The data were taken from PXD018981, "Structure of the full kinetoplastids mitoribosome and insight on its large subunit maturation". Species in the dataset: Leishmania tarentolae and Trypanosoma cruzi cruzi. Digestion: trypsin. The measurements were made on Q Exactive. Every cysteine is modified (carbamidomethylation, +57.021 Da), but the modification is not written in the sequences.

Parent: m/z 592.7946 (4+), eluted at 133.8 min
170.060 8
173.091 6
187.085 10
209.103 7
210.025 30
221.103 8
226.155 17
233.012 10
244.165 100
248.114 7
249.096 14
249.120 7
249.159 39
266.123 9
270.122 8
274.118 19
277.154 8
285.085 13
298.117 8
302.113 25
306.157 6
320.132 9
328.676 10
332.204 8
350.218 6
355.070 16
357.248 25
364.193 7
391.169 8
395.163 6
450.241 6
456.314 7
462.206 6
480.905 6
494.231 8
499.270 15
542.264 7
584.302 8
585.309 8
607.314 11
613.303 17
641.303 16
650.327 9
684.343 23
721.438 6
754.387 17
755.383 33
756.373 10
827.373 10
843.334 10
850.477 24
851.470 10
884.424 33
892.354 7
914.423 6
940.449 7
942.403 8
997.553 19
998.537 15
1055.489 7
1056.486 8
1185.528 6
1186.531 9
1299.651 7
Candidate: YLQHAAAEWDWFEQHVLPK, 99%
Mods: none
Precursor mass error: +2.4 ppm
Explained intensity: 56%
Labelled peaks: 244.165 y2, 357.248 y3, 456.314 y4, 721.438 y6, 850.477 y7, 997.553 y8, 499.270 y8²⁺, 277.154 b2, 542.264 b4, 613.303 b5, 684.343 b6, 755.383 b7, 884.424 b8, 1185.528 b10, 226.155 y2-H2O, 249.159 a2, 585.309 a5, 209.103 HA internal, 266.123 QH internal, 274.118 WD-CO internal, 302.113 WD internal, 350.218 HVL internal, 395.163 EQH internal, 450.241 LQHA internal, 494.231 EQHV internal, 1186.531 b10 13C